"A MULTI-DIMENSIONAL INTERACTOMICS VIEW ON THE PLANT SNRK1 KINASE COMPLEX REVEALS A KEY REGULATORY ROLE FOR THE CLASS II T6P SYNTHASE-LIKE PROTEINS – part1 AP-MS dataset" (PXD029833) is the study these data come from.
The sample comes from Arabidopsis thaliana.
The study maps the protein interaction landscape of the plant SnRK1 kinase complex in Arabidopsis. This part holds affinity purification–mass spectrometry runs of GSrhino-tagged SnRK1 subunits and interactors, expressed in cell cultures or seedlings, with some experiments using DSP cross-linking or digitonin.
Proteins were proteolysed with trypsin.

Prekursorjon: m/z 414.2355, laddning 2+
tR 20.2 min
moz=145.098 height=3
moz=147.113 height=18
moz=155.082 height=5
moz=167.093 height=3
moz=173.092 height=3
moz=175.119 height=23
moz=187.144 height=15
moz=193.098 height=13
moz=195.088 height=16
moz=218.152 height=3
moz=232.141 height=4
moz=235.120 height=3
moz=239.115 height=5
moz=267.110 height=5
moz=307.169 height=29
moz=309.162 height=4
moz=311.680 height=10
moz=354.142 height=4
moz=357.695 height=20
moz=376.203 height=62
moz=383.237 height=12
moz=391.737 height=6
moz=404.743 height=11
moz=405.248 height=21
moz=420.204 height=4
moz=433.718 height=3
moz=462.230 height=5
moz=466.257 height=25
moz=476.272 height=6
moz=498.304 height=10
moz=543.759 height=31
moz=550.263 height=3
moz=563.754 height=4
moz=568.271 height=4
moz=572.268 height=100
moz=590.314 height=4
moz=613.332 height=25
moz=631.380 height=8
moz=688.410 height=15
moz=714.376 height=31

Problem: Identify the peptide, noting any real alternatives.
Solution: ITHESLK, probability 95%

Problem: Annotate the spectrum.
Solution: [(147.113, "y_1"), (187.144, "a_2"), (307.169, "y_5^2+"), (354.142, "internal HES"), (357.695, "y_6^2+"), (476.272, "y_4"), (550.263, "b_5-H2O"), (568.271, "b_5"), (613.332, "y_5"), (714.376, "y_6")]

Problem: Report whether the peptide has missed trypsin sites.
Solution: Missed cleavages: none.

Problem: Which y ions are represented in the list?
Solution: y1, y4, y5 and y6.

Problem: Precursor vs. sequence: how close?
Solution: +1.9 ppm, based on a calculated m/z of 414.2347.

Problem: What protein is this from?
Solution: Kinesin-like protein KIN-5C (KIN5C, P82266), residues 836 to 842 (not unique: other genes encoding it, 2).